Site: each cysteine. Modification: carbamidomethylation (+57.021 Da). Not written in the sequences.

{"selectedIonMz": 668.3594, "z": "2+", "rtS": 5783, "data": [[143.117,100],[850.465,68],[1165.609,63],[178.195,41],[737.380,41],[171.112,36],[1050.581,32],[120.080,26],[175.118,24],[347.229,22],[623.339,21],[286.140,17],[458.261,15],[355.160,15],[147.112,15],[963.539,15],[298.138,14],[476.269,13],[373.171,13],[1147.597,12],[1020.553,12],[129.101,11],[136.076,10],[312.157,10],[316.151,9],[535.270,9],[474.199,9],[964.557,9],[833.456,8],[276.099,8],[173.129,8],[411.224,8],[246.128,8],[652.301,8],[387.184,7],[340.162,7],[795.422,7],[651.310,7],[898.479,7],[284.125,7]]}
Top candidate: AVDSLLNFETVK (prob. 99%)
Molecular formula: C60H98N14O20 | Theoretical neutral mass: 1334.7082 Da | Intensity explained: 70% | Protein's organism: Homo sapiens
Identified fragments:
120.080	Imm-F
129.101	y1-H2O
143.117	a2
147.112	y1
171.112	b2
286.140	b3
298.138	int DSL-H2O
316.151	int DSL
347.229	y3
355.160	b4-H2O
373.171	b4
458.261	y4-H2O
476.269	y4
623.339	y5
737.380	y6
850.465	y7
1050.581	y9
1147.597	y10-H2O
1165.609	y10

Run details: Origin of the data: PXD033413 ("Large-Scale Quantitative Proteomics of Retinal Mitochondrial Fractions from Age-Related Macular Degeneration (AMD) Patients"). Source species: Homo sapiens. Experimental condition: material: retinal pigment epithelium, organelle-enriched fraction; clinical group: no AMD (Minnesota Grading System stage 1). enzyme=trypsin. Acquired on Orbitrap Fusion Lumos.